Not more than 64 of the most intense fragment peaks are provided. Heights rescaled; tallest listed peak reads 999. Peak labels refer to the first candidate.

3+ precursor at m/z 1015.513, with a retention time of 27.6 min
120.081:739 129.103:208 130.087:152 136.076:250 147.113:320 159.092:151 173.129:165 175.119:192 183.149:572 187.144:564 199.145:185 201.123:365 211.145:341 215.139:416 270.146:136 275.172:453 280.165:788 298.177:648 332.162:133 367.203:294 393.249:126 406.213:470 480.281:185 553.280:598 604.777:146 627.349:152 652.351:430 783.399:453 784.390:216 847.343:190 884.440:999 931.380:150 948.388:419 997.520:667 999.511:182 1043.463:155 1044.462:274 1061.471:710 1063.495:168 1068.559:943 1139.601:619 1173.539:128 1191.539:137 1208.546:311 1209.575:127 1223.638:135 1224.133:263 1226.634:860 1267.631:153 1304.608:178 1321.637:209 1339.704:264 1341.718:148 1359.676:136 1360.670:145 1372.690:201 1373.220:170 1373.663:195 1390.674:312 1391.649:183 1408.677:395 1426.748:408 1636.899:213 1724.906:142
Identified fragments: [(884.440, "y8"), (1068.559, "y10"), (1226.634, "y12"), (280.165, "internal-LSP-H2O"), (120.081, "imm F"), (1061.471, "b10"), (997.520, "y9"), (298.177, "internal-LSP"), (1139.601, "y11"), (553.280, "y5"), (183.149, "internal-PI-CO"), (187.144, "a2"), (406.213, "y4"), (275.172, "y3"), (783.399, "y7"), (652.351, "y6"), (948.388, "b9"), (215.139, "b2"), (1426.748, "y14"), (1408.677, "b13"), (201.123, "y2-NH3"), (211.145, "internal-PI"), (147.113, "y1"), (1390.674, "b13-H2O"), (1208.546, "b11"), (1044.462, "b10-NH3"), (1339.704, "y13"), (1636.899, "y16"), (1321.637, "b12"), (129.103, "y1-H2O"), (1391.649, "b13-NH3"), (1304.608, "b12-NH3"), (1043.463, "b10-H2O"), (130.087, "y1-NH3"), (931.380, "b9-NH3"), (1191.539, "b11-NH3"), (332.162, "internal-TMV")]
Likeliest peptide: TLSEDSSNNIFLSPISISAALTMVFMGAK, probability 99%
Mods: none | Formula: C134H218N32O44S2 | Matched intensity: 77% | Backbone bonds with an ion: 19 of 28 | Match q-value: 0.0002 | Residues the ladder does not order: T1-L2, S3-N9, P14-I15, G27-A28

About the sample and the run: The protein sample was treated with trypsin for digestion. The method of fragmentation was HCD.